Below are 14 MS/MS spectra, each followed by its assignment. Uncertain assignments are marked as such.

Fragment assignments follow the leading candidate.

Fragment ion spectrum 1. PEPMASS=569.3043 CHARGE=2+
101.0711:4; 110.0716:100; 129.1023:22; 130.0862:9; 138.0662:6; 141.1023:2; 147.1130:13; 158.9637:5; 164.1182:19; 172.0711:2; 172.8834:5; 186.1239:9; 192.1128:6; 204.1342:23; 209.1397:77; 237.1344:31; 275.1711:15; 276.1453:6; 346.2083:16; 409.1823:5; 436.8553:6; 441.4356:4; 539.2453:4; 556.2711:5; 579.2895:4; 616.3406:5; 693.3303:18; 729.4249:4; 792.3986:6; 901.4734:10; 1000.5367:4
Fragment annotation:
147.1130 y1
204.1342 y2
275.1711 y3
346.2083 y4
616.3406 y7
729.4249 y8
901.4734 y10
1000.5367 y11
237.1344 b2
409.1823 b4
579.2895 b6
693.3303 b7
792.3986 b8
129.1023 y1-H2O
130.0862 y1-NH3
186.1239 y2-H2O
276.1453 b3-H2O
209.1397 a2
172.0711 internal GN
110.0716 imm. H
Putative peptide: HVGDLGNVAAGK
Reliability: 99%
Modifications: none | Monoisotopic mass: 1136.5938 Da | Error: +0.2 ppm | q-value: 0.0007 | Residues whose order the peaks leave open: G3-D4

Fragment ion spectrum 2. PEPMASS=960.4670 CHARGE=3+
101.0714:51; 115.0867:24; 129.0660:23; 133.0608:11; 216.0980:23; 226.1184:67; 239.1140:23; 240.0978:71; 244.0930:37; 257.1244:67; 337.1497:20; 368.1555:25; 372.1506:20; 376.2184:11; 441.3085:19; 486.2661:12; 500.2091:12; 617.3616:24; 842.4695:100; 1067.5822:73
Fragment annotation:
376.2184 y3
617.3616 y5
842.4695 y7
1067.5822 y9
244.0930 b2
372.1506 b3
500.2091 b4
486.2661 y4-H2O
216.0980 a2
226.1184 internal QP
257.1244 internal QQ
101.0714 imm. Q
Putative peptide: DQQQQQSLQQSQEQQPQPQLQQTK
Reliability: 90%
Modifications: none | Monoisotopic mass: 2878.3805 Da | Error: -0.5 ppm | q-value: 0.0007 | Residues whose order the peaks leave open: D1-Q2, Q5-Q15, P16-Q17, P18-Q19, L20-Q21, Q22-K24

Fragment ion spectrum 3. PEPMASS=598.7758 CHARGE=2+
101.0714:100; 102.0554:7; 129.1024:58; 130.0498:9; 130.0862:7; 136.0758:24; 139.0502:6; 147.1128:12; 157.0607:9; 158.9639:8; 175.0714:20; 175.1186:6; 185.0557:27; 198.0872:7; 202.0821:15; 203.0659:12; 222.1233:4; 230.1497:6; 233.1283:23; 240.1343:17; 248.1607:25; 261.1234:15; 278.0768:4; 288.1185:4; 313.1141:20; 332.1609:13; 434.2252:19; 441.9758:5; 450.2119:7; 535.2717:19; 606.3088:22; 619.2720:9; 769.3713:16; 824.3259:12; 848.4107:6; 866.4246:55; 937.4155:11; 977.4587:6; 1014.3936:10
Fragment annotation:
147.1128 y1
248.1607 y2
434.2252 y4
535.2717 y5
606.3088 y6
769.3713 y7
866.4246 y8
203.0659 b2
129.1024 y1-H2O
130.0862 y1-NH3
230.1497 y2-H2O
848.4107 y8-H2O
977.4587 y9-NH3
185.0557 b2-H2O
313.1141 b3-H2O
175.0714 a2
233.1283 internal PY-CO
261.1234 internal PY
288.1185 internal TGE
332.1609 internal PYA
619.2720 internal PYATGE
101.0714 imm. Q
102.0554 imm. E
136.0758 imm. Y
Putative peptide: DSQPYATGETK
Reliability: 99%
Modifications: none | Monoisotopic mass: 1195.5357 Da | Error: +1.1 ppm | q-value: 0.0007 | Residues whose order the peaks leave open: D1-S2, G8-E9

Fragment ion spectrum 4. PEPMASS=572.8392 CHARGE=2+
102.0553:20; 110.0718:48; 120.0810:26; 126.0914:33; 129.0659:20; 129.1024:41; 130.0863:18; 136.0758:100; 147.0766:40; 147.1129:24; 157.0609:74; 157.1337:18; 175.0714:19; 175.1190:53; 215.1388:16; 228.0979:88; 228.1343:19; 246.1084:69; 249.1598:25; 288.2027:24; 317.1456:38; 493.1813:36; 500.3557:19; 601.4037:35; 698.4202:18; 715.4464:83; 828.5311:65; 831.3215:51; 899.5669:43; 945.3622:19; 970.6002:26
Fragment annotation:
175.1190 y1
288.2027 y2
500.3557 y4
601.4037 y5
715.4464 y6
828.5311 y7
899.5669 y8
970.6002 y9
175.0714 b2
246.1084 b3
317.1456 b4
698.4202 y6-NH3
157.0609 b2-H2O
228.0979 b3-H2O
147.0766 a2
215.1388 internal TL
228.1343 internal LN
Putative peptide: SSAALNTLVLR
Reliability: 99%
Modifications: none | Monoisotopic mass: 1143.6612 Da | Error: +2.3 ppm | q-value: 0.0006 | Protein: RCG44999 (Lrg1, A6KQZ8) | Protein positions: 131-141 | Protein's organism: Rattus norvegicus | Residues whose order the peaks leave open: L8-V9

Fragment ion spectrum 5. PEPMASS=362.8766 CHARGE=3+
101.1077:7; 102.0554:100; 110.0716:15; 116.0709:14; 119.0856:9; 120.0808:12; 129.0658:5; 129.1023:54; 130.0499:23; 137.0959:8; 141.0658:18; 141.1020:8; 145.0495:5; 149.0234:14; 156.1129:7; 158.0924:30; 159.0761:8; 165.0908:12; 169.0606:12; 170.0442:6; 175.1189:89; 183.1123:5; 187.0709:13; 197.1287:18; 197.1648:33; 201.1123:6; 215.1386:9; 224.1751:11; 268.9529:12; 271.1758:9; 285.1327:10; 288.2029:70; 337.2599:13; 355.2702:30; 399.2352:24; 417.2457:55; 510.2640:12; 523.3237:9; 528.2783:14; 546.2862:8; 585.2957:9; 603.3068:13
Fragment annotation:
175.1189 y1
288.2029 y2
417.2457 y3
546.2862 y4
603.3068 y5
355.2702 b3
158.0924 y1-NH3
399.2352 y3-H2O
528.2783 y4-H2O
585.2957 y5-H2O
224.1751 b2-H2O
337.2599 b3-H2O
523.3237 b5-H2O
101.1077 a1
159.0761 internal EG-CO
169.0606 internal EG-H2O
187.0709 internal EG
102.0554 imm. E
Putative peptide: KLLEGEEIR
Reliability: 99%
Modifications: none | Monoisotopic mass: 1085.6081 Da | Error: -0.1 ppm | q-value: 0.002 | Residues whose order the peaks leave open: K1-L3

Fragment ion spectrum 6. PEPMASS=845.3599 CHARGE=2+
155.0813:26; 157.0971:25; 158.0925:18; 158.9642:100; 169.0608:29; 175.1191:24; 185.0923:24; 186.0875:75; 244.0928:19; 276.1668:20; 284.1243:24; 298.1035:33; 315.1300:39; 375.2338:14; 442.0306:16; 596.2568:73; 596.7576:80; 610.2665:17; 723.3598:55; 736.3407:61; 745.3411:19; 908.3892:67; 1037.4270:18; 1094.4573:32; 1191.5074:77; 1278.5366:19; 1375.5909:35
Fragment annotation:
175.1191 y1
276.1668 y2
375.2338 y3
736.3407 y6
908.3892 y8
1037.4270 y9
1094.4573 y10
1191.5074 y11
1278.5366 y12
1375.5909 y13
186.0875 b2
315.1300 b3
169.0608 b2-NH3
298.1035 b3-NH3
158.0925 a2
155.0813 internal PG
157.0971 internal PS-CO
185.0923 internal PS
244.0928 internal NE
284.1243 internal PGE
Putative peptide: ANEPSPGEGDSNC[+57.0215]VTR
Reliability: 99%
Modifications: carbamidomethylation on C13 | Monoisotopic mass: 1688.7060 Da | Error: -0.5 ppm | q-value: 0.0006 | Protein: Ceruloplasmin (Cp, P13635) | Protein positions: 161-176 | Protein's organism: Rattus norvegicus | Residues whose order the peaks leave open: A1-N2, G9-D10, S11-C13

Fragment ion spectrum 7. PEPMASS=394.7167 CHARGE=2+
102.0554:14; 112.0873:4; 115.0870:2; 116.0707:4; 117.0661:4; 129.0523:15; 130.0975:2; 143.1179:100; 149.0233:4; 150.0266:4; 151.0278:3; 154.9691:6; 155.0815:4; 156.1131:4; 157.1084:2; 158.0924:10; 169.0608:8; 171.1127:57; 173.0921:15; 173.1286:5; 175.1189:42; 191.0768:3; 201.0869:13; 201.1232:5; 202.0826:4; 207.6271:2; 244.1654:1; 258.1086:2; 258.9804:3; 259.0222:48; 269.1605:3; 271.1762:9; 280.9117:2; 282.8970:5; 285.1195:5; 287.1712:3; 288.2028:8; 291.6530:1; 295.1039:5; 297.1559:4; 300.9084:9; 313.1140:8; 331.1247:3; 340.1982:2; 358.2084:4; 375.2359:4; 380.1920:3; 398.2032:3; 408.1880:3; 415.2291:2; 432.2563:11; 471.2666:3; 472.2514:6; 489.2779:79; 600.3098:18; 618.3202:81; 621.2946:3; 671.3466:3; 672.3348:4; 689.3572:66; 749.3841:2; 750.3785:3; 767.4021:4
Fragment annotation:
175.1189 y1
288.2028 y2
375.2359 y3
432.2563 y4
489.2779 y5
618.3202 y6
689.3572 y7
171.1127 b2
157.1084 y1-H2O
158.0924 y1-NH3
271.1762 y2-NH3
358.2084 y3-NH3
415.2291 y4-NH3
207.6271 y4-H2O²⁺
471.2666 y5-H2O
472.2514 y5-NH3
600.3098 y6-H2O
671.3466 y7-H2O
672.3348 y7-NH3
143.1179 a2
173.0921 internal AE-CO
173.1286 internal SL-CO
201.0869 internal AE
201.1232 internal SL
202.0826 internal GGS
258.1086 internal AEG
331.1247 internal EGGS
102.0554 imm. E
112.0873 imm. R-NH3
Putative peptide: VAEGGSLR
Reliability: 99%
Modifications: none | Monoisotopic mass: 787.4188 Da | Error: +0.0 ppm | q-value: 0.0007 | Protein: Odorant-binding protein (Obp1f, P08937) | Protein positions: 45-52 | Protein's organism: Rattus norvegicus | Residues whose order the peaks leave open: none

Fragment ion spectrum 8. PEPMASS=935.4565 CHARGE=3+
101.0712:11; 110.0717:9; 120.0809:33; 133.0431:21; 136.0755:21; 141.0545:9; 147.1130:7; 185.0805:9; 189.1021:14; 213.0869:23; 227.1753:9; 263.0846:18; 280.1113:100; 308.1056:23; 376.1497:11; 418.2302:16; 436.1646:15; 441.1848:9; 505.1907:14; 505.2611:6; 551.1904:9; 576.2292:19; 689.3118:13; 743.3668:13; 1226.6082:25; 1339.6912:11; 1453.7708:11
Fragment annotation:
147.1130 y1
418.2302 y4
505.2611 y5
743.3668 y7
1226.6082 y12
1339.6912 y13
308.1056 b2
436.1646 b3
551.1904 b4
133.0431 a1
280.1113 a2
213.0869 internal DP
227.1753 internal LL
376.1497 internal PDY
505.1907 internal PDYE
576.2292 internal PDYEA
689.3118 internal PDYEAL
101.0712 imm. Q
110.0717 imm. H
120.0809 imm. F
136.0755 imm. Y
Putative peptide: C[+57.0215]FQDPDYEALLLIAQNGLHTSPSSK
Reliability: 90%
Modifications: carbamidomethylation on C1 | Monoisotopic mass: 2803.3487 Da | Error: -0.4 ppm | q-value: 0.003 | Protein: Amine oxidase (Lao1, A6JZK6) | Protein positions: 34-58 | Protein's organism: Rattus norvegicus | Residues whose order the peaks leave open: C1-F2, P5-L12, A14-L18, H19-T20, P22-S24

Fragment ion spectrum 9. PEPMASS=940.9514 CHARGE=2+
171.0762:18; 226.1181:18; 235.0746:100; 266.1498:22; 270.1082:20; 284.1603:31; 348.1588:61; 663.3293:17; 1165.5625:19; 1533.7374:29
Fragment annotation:
663.3293 y6
1165.5625 y11
1533.7374 y15
235.0746 b2
348.1588 b3
171.0762 b2-CH4SO
284.1603 b3-CH4SO
270.1082 internal PDG
Putative peptide: M[+15.9949]SIPDGVSSNTLTNSDVK
Reliability: 60%
Other possibilities: anything else - 40%

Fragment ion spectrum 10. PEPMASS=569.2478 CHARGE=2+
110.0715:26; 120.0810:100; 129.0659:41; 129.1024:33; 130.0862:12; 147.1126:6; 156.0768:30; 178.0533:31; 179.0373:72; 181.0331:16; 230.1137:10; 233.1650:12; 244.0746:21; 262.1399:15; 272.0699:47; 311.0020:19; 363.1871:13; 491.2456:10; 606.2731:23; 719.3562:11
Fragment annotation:
147.1126 y1
262.1399 y2
363.1871 y3
491.2456 y4
606.2731 y5
719.3562 y6
272.0699 b2
129.1024 y1-H2O
130.0862 y1-NH3
244.0746 a2
230.1137 internal QT
120.0810 imm. F
Putative peptide: [-17.0265]-QC[+57.0215]FLDQTDK
Reliability: 99%
Modifications: cyclisation to pyroglutamate on the N-terminus and carbamidomethylation on C2 | Monoisotopic mass: 1136.4808 Da | Error: +0.2 ppm | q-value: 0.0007 | Protein: Secretoglobin family 2A member 2 (Scgb2a2, P02780) | Protein positions: 65-73 | Protein's organism: Rattus norvegicus | Residues whose order the peaks leave open: Q1-C2

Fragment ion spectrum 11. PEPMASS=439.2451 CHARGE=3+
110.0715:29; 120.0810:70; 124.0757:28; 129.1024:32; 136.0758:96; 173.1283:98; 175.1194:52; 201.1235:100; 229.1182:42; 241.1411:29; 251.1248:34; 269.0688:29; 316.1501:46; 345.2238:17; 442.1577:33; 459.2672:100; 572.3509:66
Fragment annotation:
175.1194 y1
345.2238 y3
459.2672 y4
572.3509 y5
201.1235 b2
316.1501 b3
173.1283 a2
229.1182 internal LD
Putative peptide: SLDLDSIINAVR
Reliability: 99%
Modifications: none | Monoisotopic mass: 1314.7143 Da | Error: -0.7 ppm | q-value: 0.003 | Protein: Keratin, type II cytoskeletal 1b (Krt77, Q6IG01) | Protein positions: 331-342 | Protein's organism: Rattus norvegicus | Residues whose order the peaks leave open: S1-L2, L4-I7, A10-V11

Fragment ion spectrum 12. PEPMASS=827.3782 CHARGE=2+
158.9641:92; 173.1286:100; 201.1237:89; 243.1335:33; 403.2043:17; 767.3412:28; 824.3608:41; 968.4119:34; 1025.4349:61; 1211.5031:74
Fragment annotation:
403.2043 y5
767.3412 y9
824.3608 y10
968.4119 y12
1025.4349 y13
1211.5031 y15
201.1237 b2
173.1286 a2
243.1335 internal LE
Putative peptide: SLLEGEGGSGGGSYGGGGR
Reliability: 90%
Modifications: none | Monoisotopic mass: 1652.7390 Da | Error: +1.7 ppm | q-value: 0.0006 | Protein: Keratin, type I cytoskeletal 10 (Krt10, A0A0G2K2V6) | Protein positions: 450-468 | Protein's organism: Rattus norvegicus | Residues whose order the peaks leave open: S1-L2, L3-E4, G5-E6, G8-S9, G11-Y14, G15-R19

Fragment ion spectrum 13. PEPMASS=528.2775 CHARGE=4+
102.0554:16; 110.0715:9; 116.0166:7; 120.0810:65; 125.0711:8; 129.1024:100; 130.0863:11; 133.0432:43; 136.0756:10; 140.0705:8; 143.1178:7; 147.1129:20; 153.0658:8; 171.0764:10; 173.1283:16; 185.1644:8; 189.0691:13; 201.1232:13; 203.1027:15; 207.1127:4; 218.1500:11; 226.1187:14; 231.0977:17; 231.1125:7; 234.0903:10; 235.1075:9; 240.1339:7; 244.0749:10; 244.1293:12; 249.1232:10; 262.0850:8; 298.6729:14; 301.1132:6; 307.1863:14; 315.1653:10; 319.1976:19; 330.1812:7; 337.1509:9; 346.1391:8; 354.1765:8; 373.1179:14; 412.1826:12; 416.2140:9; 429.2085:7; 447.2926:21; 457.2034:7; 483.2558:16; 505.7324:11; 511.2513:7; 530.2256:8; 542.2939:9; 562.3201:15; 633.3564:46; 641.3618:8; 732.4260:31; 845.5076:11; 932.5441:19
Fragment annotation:
147.1129 y1
218.1500 y2
319.1976 y3
447.2926 y4
562.3201 y5
633.3564 y6
732.4260 y7
845.5076 y8
932.5441 y9
542.2939 b5
641.3618 b6
129.1024 y1-H2O
130.0863 y1-NH3
201.1232 y2-NH3
301.1132 internal ENG
315.1653 internal ADK
416.2140 internal ADKT
429.2085 internal KENG
102.0554 imm. E
120.0810 imm. F
133.0432 imm. C(cam)
Putative peptide: IKENGVC[+57.0215]TEFSLVADKTAK
Reliability: 99%
Modifications: carbamidomethylation on C7 | Monoisotopic mass: 2109.0776 Da | Error: +1.6 ppm | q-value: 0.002 | Protein: Alpha-2u globulin (Obp3, Q63213) | Protein positions: 77-95 | Protein's organism: Rattus norvegicus | Residues whose order the peaks leave open: I1-G5, C7-F10

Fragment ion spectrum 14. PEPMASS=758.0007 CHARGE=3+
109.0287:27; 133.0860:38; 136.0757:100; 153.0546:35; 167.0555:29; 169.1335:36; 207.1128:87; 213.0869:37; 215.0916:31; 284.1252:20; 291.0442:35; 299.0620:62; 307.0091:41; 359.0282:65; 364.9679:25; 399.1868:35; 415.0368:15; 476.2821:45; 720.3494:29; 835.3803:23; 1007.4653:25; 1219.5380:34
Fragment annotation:
476.2821 y4
720.3494 y6
835.3803 y7
1007.4653 y9
1219.5380 y11
207.1128 a2
284.1252 internal PDA
399.1868 internal PVSD
136.0757 imm. Y
Putative peptide: SFPVSDEQYPDATDEDLTSR
Reliability: 90%
Modifications: none | Monoisotopic mass: 2270.9815 Da | Error: -0.5 ppm | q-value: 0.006 | Protein: Osteopontin (Spp1, P08721) | Protein positions: 158-177 | Protein's organism: Rattus norvegicus | Residues whose order the peaks leave open: S1-Y9, P10-D11, A12-T13, E15-D16, L17-R20

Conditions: Biological source: Rattus norvegicus. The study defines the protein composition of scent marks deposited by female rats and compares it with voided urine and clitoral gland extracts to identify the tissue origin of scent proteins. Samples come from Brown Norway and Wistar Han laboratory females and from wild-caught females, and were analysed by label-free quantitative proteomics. The digest was prepared with trypsin.